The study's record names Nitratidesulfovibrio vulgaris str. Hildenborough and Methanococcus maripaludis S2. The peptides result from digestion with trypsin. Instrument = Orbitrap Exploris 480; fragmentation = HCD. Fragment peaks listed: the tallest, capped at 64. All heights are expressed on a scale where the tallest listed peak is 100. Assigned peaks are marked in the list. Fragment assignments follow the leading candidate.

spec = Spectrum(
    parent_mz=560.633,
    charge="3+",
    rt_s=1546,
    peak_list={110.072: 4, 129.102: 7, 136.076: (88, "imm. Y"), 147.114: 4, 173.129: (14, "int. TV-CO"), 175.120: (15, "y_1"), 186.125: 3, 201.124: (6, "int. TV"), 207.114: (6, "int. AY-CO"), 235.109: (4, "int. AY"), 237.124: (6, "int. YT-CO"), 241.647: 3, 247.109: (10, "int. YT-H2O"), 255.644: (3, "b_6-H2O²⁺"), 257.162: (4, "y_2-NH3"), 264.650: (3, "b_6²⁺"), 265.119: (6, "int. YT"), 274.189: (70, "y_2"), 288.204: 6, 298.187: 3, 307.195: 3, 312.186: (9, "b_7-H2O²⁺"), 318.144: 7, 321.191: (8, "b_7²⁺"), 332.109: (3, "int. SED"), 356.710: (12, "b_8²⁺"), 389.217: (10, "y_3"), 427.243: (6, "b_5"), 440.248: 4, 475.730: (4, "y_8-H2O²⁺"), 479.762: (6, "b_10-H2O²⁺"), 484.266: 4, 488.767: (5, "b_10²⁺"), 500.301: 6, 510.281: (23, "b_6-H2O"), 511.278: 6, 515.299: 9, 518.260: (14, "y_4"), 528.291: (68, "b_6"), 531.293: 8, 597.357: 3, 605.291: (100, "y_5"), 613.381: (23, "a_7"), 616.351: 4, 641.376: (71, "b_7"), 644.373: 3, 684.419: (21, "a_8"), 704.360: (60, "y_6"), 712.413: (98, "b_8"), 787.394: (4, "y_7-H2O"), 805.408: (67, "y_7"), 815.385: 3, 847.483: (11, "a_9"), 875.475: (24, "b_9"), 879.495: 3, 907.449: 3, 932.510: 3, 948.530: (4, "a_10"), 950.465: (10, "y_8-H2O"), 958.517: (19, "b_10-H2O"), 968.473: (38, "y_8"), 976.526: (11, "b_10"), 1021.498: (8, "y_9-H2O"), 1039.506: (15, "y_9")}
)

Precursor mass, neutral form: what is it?
(m/z − 1.00728) × 3 = 1678.877 Da.

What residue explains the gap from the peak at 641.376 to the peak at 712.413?
The gap amounts to 71.037; the matching residue is alanine (A) at residue mass 71.037.

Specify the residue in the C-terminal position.
Arginine (R).

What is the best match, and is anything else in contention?
RGGVGTIAYTVSEDVR (very strong)

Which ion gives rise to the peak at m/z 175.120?
m/z 175.120 is labelled y_1, which refers to the last residue (R), charge 1+.